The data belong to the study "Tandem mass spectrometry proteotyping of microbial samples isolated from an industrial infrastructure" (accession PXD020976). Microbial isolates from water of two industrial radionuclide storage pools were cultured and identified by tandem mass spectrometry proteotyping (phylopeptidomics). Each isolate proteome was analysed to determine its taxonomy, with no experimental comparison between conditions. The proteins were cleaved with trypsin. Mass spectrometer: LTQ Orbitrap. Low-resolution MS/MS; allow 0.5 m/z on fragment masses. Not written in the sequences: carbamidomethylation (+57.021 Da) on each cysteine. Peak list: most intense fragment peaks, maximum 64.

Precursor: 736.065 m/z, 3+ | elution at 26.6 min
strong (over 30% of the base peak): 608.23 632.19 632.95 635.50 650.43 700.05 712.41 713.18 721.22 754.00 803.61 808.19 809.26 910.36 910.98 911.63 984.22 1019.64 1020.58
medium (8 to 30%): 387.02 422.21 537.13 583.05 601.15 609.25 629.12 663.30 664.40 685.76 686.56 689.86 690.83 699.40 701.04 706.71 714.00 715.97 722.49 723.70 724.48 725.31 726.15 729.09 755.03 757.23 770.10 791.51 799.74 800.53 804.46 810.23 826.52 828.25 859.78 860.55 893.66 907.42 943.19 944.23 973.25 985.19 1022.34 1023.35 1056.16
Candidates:
  APAFTLVGADLKDVSLADFAGK (confidence 0.99)
Molecular formula: C101H160N24O31; Share of listed intensity explained: 57%; Bonds covered: 17 of 21; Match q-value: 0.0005; Protein match: Thiol peroxidase (tpx, A0A7X2HRT5); Residues: 24-45; Measured neutral mass: 2205.173 Da; Order taken from the database: L11-K12, F19-K22
Assignments: {"422.21": "y(4)", "537.13": "y(5)", "608.23": "y(6)", "721.22": "y(7)", "808.19": "y(8)", "907.42": "y(9)", "1022.34": "y(10)", "632.19": "y(12)^2", "689.86": "y(13)^2", "725.31": "y(14)^2", "754.00": "y(15)^2", "803.61": "y(16)^2", "859.78": "y(17)^2", "910.36": "y(18)^2", "984.22": "y(19)^2", "1019.64": "y(20)^2", "712.41": "y(21)^3", "387.02": "b(4)", "601.15": "b(6)", "757.23": "b(8)", "828.25": "b(9)", "650.43": "b(13)^2", "799.74": "b(16)^2", "700.05": "b(14)^2 or b(7)", "609.25": "y(6) 13C", "809.26": "y(8) 13C", "1023.35": "y(10) 13C"}